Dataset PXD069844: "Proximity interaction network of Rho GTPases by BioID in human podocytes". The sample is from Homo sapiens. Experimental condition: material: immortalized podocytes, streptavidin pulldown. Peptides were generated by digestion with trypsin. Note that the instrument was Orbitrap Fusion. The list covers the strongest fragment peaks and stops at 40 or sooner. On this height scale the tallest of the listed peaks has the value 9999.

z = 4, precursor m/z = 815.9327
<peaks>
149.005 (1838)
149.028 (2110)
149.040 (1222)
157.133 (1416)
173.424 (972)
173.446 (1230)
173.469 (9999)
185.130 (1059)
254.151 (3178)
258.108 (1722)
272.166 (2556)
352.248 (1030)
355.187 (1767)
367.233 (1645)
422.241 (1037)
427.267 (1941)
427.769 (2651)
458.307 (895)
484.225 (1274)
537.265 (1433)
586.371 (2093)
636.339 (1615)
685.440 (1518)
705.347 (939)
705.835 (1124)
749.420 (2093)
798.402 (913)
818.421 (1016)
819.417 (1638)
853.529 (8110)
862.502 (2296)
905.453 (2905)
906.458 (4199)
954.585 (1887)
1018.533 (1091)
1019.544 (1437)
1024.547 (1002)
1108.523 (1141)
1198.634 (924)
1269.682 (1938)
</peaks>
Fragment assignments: 157.13 (a2), 185.13 (b2), 254.15 (b3-H2O), 367.23 (b4-H2O), 422.24 (internal IPPN), 427.27 (y8²⁺), 458.31 (y4), 537.27 (internal PPNID), 586.37 (y5), 636.34 (internal PPNIDV), 685.44 (y6), 853.53 (y8), 954.59 (y9), 1198.63 (y11), 1269.68 (y12)
Shortlist:
1. ALSIPPNIDVLLC[Carboxymethyl]EQEVVADETPAVQAVLR: 90%
Mods: carboxymethylation on C13 | Theoretical neutral mass: 3259.7010 Da | Share of listed intensity explained: 38% | Cleavages seen: 8 of 29 | Taxon: Homo sapiens | Residues the ladder does not order: A1-L2, S3-V18, D20-E21, P23-A24, A27-R30